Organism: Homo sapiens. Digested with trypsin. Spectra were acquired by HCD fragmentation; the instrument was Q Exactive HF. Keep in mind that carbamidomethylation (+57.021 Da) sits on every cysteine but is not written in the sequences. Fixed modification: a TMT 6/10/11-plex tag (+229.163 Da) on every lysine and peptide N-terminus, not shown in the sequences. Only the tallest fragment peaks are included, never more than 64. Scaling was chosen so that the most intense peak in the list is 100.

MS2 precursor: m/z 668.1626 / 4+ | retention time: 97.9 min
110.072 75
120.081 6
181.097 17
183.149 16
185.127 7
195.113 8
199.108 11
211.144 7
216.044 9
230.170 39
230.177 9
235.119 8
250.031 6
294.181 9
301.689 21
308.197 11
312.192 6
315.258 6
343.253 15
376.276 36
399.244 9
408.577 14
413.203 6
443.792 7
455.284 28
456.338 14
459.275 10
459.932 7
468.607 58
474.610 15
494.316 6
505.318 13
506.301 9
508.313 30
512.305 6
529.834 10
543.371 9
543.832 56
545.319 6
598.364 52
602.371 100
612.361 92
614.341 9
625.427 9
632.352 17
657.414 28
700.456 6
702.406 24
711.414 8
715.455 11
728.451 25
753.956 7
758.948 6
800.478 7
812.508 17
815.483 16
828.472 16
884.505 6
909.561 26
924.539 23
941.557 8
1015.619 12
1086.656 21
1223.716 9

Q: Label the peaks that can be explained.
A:
* 376.276 = y1
* 505.318 = y2
* 602.371 = y3
* 301.689 = y3^2
* 715.455 = y4
* 812.508 = y5
* 909.561 = y6
* 455.284 = y6^2
* 443.792 = b4^2
* 1015.619 = b5
* 508.313 = b5^2
* 1086.656 = b6
* 543.832 = b6^2
* 1223.716 = b7
* 612.361 = b7^2
* 408.577 = b7^3
* 711.414 = b9^2
* 474.610 = b9^3
* 512.305 = b10^3
* 702.406 = b9-H2O^2
* 758.948 = b10-H2O^2
* 815.483 = b11-H2O^2
* 181.097 = int(PT-H2O)
* 183.149 = int(IP-CO)
* 195.113 = int(PP)
* 199.108 = int(PT)
* 211.144 = int(IP)
* 235.119 = int(HP)
* 294.181 = int(PTL-H2O)
* 308.197 = int(IPP)
* 312.192 = int(PTL)
* 110.072 = immonium H
* 230.170 = intact tag

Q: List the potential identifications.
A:
1. GKLEEAHPTLIIPPLPEK [confident, 99%]

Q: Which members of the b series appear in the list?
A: b4, b5, b6, b7, b9 and b10.

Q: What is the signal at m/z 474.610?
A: m/z 474.610 represents b9^3, namely the first 9 residues (GKLEEAHPT), charge 3+.

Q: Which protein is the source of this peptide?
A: Sorting nexin-7 (SNX7, Q9UNH6), residues 82 to 99.

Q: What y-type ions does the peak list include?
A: y1, y2, y3, y4, y5 and y6.